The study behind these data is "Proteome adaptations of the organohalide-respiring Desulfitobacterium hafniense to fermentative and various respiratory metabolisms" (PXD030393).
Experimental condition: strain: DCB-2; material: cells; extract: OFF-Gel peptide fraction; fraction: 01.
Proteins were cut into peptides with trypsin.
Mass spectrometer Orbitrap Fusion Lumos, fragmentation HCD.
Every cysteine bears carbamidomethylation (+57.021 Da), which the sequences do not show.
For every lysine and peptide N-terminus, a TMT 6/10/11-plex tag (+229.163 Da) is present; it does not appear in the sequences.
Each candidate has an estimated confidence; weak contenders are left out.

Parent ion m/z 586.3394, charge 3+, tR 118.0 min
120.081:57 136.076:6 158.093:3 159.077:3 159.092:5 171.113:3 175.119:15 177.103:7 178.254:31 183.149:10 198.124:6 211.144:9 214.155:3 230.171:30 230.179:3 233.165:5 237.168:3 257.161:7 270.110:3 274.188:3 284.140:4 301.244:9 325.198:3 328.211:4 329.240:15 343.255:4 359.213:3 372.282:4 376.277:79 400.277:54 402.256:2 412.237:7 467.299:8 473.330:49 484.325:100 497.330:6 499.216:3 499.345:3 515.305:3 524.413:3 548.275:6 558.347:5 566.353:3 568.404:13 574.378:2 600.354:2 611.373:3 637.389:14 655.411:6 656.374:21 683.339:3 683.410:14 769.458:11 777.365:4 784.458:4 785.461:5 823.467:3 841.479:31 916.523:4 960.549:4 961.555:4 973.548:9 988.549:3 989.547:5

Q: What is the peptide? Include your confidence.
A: VAPWTGFLGDPIVR [99%]

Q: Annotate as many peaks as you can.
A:
  484.325 y4+
  120.081 imm(F)
  400.277 b2+
  841.479 b6+
  230.171 whole tag
  656.374 y6+
  175.119 y1+
  329.240 b1+
  683.410 b4+
  769.458 y7+
  183.149 internal PI-CO
  211.144 internal PI
  973.548 y9+
  301.244 a1+
  467.299 y4-NH3+
  257.161 y2-NH3+
  497.330 b3+
  655.411 a4+
  159.092 imm(W)
  372.282 a2+
  961.555 a7+ iso1
  916.523 y8+
  960.549 a7+
  784.458 b5+
  284.140 internal PW
  274.188 y2+
  988.549 b7+
  171.113 internal LG
  158.093 y1-NH3+
  159.077 internal TG
  823.467 b6-H2O+
  270.110 internal GDP

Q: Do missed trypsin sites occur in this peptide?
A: It has none.

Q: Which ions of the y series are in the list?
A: y1, y2, y4, y6, y7, y8 and y9.

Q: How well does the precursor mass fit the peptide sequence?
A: Theory gives m/z 586.3364; the error is then +5.1 ppm.

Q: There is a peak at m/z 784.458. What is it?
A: You are looking at b5+ at m/z 784.458, which corresponds to the first 5 residues (VAPWT), charge 1+.